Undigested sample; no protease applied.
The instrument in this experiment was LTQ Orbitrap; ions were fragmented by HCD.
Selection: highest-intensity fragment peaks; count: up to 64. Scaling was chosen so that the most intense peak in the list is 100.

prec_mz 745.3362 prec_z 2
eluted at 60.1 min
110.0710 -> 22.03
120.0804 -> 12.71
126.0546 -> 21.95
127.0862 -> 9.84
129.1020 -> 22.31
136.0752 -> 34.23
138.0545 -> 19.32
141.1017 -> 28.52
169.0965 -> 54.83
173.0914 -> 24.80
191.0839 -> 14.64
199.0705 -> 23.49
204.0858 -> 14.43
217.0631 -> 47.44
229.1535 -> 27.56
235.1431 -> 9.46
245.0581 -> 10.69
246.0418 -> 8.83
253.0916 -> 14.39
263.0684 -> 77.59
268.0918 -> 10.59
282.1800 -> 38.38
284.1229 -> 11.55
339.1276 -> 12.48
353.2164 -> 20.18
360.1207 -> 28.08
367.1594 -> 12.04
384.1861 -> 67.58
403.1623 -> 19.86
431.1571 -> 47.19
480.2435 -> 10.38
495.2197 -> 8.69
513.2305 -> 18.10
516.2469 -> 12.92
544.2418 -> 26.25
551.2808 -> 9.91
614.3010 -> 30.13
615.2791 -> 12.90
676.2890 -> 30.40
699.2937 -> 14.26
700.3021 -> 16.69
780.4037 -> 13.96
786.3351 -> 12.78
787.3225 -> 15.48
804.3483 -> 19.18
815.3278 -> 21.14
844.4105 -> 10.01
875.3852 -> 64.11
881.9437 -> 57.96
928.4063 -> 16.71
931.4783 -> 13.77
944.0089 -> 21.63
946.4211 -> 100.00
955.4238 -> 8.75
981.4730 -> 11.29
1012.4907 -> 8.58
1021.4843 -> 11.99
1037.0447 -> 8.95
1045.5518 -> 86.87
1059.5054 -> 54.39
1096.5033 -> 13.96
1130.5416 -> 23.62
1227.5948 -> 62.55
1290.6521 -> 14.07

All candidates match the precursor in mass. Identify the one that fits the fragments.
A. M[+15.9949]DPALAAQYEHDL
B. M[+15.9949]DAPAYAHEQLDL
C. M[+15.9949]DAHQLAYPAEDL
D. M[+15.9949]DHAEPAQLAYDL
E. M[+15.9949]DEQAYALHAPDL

The answer is M[+15.9949]DPALAAQYEHDL, option A. Matched ions (b and y): 15 for A, 5 for B, 4 for C, 3 for D and 3 for E.

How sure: 0.99
Assigned peaks: 946.42 = y8+; 263.07 = b2+; 384.19 = y3+; 875.39 = y7+; 1227.59 = y11+; 169.10 = int PA; 1059.51 = y9+; 431.16 = b4+; 282.18 = int PAL; 136.08 = Imm-Y; 676.29 = y5+; 614.30 = y11++; 141.10 = int PA-CO; 360.12 = b3+; 544.24 = b5+; 1130.54 = y10+; 199.07 = b2-CH4SO+; 110.07 = Imm-H; 353.22 = int PALA; 403.16 = a4+; 804.35 = y6+; 513.23 = y4+; 928.41 = y8-H2O+; 787.32 = y6-NH3+; 253.09 = int HD; 516.25 = a5+; 615.28 = b6+; 786.34 = y6-H2O+; 367.16 = b4-CH4SO+; 284.12 = int DPA; 245.06 = b2-H2O+; 480.24 = b5-CH4SO+; 551.28 = b6-CH4SO+; 495.22 = y4-H2O+